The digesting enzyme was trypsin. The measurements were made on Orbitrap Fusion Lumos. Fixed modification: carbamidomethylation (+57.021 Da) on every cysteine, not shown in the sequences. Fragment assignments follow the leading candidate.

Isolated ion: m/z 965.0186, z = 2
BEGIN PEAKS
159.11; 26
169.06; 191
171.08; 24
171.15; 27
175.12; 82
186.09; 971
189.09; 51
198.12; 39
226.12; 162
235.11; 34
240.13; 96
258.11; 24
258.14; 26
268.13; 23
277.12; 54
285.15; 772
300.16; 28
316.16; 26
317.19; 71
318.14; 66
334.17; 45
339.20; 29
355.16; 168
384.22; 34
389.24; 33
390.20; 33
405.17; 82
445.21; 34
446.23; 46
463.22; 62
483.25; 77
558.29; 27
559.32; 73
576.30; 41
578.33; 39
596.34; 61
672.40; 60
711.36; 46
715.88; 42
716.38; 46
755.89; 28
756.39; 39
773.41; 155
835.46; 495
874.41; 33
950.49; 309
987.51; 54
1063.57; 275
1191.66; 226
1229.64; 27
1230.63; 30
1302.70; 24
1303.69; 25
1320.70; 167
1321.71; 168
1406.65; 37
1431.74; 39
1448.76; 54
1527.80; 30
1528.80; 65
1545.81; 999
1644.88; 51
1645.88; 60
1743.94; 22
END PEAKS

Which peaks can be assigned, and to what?
169.06	b2-NH3
175.12	y1
186.09	b2
198.12	internal PQ-CO
226.12	internal PQ
240.13	internal EK-H2O
258.11	internal QE
258.14	internal EK
268.13	b3-NH3
285.15	b3
300.16	y3-NH3
317.19	y3
355.16	internal PQE
384.22	b4
446.23	y4
483.25	internal PQEK
559.32	y5
596.34	y10++
672.40	y6
711.36	internal PQEKID
715.88	y12-H2O++
716.38	y12-NH3++
773.41	y13++
835.46	y7
950.49	y8
1063.57	y9
1191.66	y10
1302.70	y11-H2O
1303.69	y11-NH3
1320.70	y11
1321.71	y11 iso1
1431.74	y12-NH3
1448.76	y12
1527.80	y13-H2O
1528.80	y13-NH3
1545.81	y13
1644.88	y14
1645.88	y14 iso1
1743.94	y15

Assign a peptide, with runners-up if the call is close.
GQVVPQEKIDYILEAAR, probability 99%